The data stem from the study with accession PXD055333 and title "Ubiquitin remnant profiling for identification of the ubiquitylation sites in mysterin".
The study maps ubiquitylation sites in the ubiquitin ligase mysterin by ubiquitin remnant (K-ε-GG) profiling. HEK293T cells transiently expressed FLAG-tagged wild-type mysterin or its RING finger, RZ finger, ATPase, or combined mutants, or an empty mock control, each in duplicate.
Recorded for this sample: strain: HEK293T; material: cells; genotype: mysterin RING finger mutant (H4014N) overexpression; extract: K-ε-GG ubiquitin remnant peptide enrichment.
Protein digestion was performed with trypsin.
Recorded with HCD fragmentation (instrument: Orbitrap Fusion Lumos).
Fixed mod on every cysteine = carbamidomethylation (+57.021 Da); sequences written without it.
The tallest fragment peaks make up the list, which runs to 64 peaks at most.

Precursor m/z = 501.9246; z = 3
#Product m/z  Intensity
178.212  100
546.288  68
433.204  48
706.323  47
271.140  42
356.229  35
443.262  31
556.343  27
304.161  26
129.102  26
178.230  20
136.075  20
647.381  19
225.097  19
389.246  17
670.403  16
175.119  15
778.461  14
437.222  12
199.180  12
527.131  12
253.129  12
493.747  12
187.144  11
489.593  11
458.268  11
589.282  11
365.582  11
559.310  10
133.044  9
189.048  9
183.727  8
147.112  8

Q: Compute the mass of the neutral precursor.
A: 1502.752 Da. Working: subtract the proton mass 1.00728 from the m/z, then multiply by 3.

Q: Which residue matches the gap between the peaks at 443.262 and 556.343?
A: Subtraction gives 113.081, which matches the residue mass of leucine or isoleucine (L/I) (113.084).

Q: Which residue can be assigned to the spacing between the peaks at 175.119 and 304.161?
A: gap=129.042; residue=glutamate (E); residue mass=129.043

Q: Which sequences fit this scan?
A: K(gg)SLLNQCIEER [high, 99%]

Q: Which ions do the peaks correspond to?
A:
Imm-C(cam): 133.04
y1: 175.12
y2: 304.16
y3: 433.20
b3: 443.26
y4: 546.29
b4: 556.34
y5: 706.32

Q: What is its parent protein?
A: Target of EGR1 protein 1 (TOE1, Q96GM8), residues 74 to 84.

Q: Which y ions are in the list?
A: y1, y2, y3, y4 and y5.

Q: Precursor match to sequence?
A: With a calculated m/z of 501.9243, the error comes to +0.6 ppm.